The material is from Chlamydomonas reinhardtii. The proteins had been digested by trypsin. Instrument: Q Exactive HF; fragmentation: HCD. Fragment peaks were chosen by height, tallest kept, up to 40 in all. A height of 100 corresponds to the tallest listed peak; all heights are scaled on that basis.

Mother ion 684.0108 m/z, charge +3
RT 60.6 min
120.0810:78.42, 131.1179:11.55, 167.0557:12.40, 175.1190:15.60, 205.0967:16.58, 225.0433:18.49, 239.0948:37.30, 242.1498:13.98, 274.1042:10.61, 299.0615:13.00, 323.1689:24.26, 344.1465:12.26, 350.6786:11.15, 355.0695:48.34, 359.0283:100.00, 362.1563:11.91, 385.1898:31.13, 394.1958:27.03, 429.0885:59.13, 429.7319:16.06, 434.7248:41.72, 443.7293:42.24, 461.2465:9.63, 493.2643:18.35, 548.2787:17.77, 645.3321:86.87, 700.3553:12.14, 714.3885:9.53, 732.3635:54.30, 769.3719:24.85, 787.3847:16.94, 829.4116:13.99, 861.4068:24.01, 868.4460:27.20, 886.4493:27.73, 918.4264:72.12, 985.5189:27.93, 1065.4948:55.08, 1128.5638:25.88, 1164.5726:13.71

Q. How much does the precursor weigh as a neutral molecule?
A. Neutral mass = 3 × (m/z − 1.00728) = 2049.011 Da.

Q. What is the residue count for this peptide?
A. 20 amino acid residues.

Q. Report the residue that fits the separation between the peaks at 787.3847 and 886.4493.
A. The interval measures 99.0646 and matches valine (V), residue mass 99.0684.

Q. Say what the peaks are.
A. immonium F 120.0810 | y1 175.1190 | internal FG 205.0967 | internal GES 274.1042 | y6 2+ 323.1689 | b3-H2O 344.1465 | b7 2+ 350.6786 | b3 362.1563 | b8-H2O 2+ 385.1898 | b8 2+ 394.1958 | b9-H2O 2+ 434.7248 | b9 2+ 443.7293 | y4 461.2465 | b10 2+ 493.2643 | y5 548.2787 | y6 645.3321 | b7 700.3553 | y7 732.3635 | b8-H2O 769.3719 | b8 787.3847 | y8 861.4068 | b9-H2O 868.4460 | b9 886.4493 | y9 918.4264 | b10 985.5189 | y10 1065.4948 | y11 1164.5726

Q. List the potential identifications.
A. SHHGPIASVVFGESPSGQTR
Probability: 99%